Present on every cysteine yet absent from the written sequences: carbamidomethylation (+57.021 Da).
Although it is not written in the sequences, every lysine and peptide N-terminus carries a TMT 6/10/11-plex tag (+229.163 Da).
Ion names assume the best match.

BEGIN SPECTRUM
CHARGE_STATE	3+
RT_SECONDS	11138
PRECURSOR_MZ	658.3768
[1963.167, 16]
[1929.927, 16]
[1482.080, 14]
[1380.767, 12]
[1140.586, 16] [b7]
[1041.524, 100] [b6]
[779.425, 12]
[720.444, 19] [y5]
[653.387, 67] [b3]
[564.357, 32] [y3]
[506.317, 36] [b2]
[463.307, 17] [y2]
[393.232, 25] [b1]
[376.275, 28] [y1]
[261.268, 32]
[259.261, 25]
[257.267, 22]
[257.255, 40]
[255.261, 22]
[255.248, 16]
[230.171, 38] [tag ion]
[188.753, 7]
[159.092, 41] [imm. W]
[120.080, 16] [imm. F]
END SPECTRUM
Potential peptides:
1) YLFWSDVIGVTSK - 99%
Formula: C89[13C]8H147N17[15N]2O24 | Monoisotopic mass: 1972.1075 Da | Error: +0.5 ppm | Share of listed intensity explained: 65% | Measured neutral mass: 1972.109 Da | Order not shown by the fragments: W4-D6, G9-V10

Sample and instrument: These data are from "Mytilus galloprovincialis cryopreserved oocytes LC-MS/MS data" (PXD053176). This one is from Mytilus galloprovincialis. The sample: material: oocytes; multiplexed conditions: seawater control, DMSO 1.5 M, ethylene glycol 1.5 M, each cryoprotectant with flash freezing or monitored slow freezing; fraction: 8. Digestion enzyme: trypsin. Data acquired on LTQ Orbitrap Elite.